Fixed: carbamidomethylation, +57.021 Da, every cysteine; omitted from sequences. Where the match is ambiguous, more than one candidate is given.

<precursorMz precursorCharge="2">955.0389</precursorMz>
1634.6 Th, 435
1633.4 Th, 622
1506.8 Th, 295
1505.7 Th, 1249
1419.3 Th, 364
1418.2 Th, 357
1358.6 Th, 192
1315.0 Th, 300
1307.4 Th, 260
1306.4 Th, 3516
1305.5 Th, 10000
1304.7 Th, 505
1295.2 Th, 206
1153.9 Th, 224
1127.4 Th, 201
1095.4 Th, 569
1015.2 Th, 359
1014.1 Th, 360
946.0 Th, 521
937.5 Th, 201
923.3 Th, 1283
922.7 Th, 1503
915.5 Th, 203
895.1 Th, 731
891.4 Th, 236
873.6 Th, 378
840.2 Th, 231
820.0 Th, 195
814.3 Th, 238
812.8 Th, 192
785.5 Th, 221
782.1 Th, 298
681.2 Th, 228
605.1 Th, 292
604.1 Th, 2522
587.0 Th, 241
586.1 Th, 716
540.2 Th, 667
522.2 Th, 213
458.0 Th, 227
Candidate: M[Oxidation]KQSIPITVLTGYLGSGK
Chance of being right: 0.99
PTMs: oxidation on M1 | Calculated monoisotopic mass: 1908.0390 Da | Error: +12.7 ppm | From protein: G3E family GTPase (C8U37_10210, A0A2T5IQ05) | Organism: Trichococcus patagoniensis | Measured neutral mass: 1908.063 Da | Residues the ladder does not order: M1-Q3, S4-I5, P6-I7, T8-V9, G12-K18
Ions assigned:
1634.6 Th, 435 (?)
1633.4 Th, 622 (?)
1506.8 Th, 295 (y(15) iso1)
1505.7 Th, 1249 (y(15))
1419.3 Th, 364 (?)
1418.2 Th, 357 (?)
1358.6 Th, 192 (?)
1315.0 Th, 300 (?)
1307.4 Th, 260 (?)
1306.4 Th, 3516 (y(13) iso1)
1305.5 Th, 10000 (y(13))
1304.7 Th, 505 (?)
1295.2 Th, 206 (?)
1153.9 Th, 224 (?)
1127.4 Th, 201 (b(10))
1095.4 Th, 569 (y(11))
1015.2 Th, 359 (?)
1014.1 Th, 360 (?)
946.0 Th, 521 (precursor-H2O++)
937.5 Th, 201 (?)
923.3 Th, 1283 (?)
922.7 Th, 1503 (?)
915.5 Th, 203 (?)
895.1 Th, 731 (y(9))
891.4 Th, 236 (?)
873.6 Th, 378 (?)
840.2 Th, 231 (?)
820.0 Th, 195 (?)
814.3 Th, 238 (b(7))
812.8 Th, 192 (?)
785.5 Th, 221 (?)
782.1 Th, 298 (y(8))
681.2 Th, 228 (y(7))
605.1 Th, 292 (b(5) iso1)
604.1 Th, 2522 (b(5))
587.0 Th, 241 (?)
586.1 Th, 716 (b(5)-H2O)
540.2 Th, 667 (?)
522.2 Th, 213 (?)
458.0 Th, 227 (?)

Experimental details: Taxonomy: Trichococcus patagoniensis. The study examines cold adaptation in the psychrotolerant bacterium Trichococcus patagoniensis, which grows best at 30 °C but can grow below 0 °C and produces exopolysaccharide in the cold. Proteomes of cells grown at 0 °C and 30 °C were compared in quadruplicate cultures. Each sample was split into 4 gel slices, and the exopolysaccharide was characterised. Digestion was done with trypsin. The measurements used LTQ Orbitrap as the mass spectrometer and CID for fragmentation. Fragment tolerance: 0.5 m/z.